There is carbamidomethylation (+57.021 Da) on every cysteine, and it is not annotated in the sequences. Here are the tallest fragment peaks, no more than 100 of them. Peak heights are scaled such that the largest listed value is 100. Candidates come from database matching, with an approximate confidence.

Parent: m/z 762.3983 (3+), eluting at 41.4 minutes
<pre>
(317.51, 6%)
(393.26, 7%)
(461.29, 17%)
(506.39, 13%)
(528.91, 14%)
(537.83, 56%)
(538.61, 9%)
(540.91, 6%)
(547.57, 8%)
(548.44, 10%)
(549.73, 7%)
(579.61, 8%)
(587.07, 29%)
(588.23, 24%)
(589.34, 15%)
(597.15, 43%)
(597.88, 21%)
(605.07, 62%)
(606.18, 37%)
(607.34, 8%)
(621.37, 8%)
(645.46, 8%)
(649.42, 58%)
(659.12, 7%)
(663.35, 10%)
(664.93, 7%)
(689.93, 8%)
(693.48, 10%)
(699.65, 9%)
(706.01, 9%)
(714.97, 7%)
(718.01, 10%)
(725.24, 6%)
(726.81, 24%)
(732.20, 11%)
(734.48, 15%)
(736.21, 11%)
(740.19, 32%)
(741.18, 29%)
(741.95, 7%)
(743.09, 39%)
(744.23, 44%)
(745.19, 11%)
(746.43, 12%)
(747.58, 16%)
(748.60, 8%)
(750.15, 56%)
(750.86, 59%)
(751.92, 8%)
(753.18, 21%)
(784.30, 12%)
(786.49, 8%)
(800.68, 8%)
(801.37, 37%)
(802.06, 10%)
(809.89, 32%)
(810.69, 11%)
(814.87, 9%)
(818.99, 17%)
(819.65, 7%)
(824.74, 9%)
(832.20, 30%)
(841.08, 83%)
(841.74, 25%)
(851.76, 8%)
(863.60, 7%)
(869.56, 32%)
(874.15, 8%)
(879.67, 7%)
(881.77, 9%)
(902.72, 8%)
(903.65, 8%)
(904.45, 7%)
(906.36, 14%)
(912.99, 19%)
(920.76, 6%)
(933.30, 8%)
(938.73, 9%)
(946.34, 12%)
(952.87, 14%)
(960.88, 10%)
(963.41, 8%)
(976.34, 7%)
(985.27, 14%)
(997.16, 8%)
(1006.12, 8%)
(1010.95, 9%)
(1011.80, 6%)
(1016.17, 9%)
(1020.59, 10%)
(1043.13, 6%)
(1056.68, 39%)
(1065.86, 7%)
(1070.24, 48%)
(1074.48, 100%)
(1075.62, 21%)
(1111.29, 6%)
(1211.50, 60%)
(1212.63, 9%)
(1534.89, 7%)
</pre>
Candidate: GNSCSVPVPVTIPAGTVTSSGAVK
Estimated confidence: 90%
Mods: only the fixed ones | Precursor error: -0.1 ppm | Intensity explained: 45% | Bond coverage: 10 of 23 | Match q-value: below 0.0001 | Residues whose order the peaks leave open: G1-V6, P7-V8, P9-I12, P13-A14, G15-V17, S20-G21
Assigned peaks:
| m/z | ion |
|---|---|
| 461.29 | y5 |
| 537.83 | y12++ |
| 548.44 | y6 |
| 587.07 | b6-H2O |
| 597.15 | b12-H2O++ |
| 605.07 | b6 |
| 649.42 | y7 |
| 743.09 | y16++ |
| 784.30 | b8-NH3 |
| 801.37 | b8 |
| 809.89 | b17-H2O++ |
| 818.99 | b17++ |
| 841.08 | y18++ |
| 869.56 | b18++ |
| 906.36 | y10 |
| 912.99 | b19++ |
| 985.27 | b21++ |
| 1020.59 | b22++ |
| 1070.24 | b23++ |
| 1074.48 | y12 |
| 1075.62 | y12 iso1 |
| 1211.50 | b12 |
| 1212.63 | b12 iso1 |

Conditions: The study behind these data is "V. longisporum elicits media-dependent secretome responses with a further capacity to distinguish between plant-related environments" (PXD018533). Sample source (organism): Verticillium longisporum. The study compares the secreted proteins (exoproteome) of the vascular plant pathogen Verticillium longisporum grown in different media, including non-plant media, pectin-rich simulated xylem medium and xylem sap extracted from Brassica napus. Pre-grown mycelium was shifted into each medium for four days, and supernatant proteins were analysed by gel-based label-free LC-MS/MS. Conditions of this sample: strain: Vl43; material: culture supernatant (exoproteome); medium: simulated xylem medium; time: 4 days in test medium after 4 days pre-culture. Cleaved with trypsin. The measurements used LTQ Orbitrap Velos as the mass spectrometer and CID for fragmentation. MS2 resolution: low (0.5 m/z tolerance).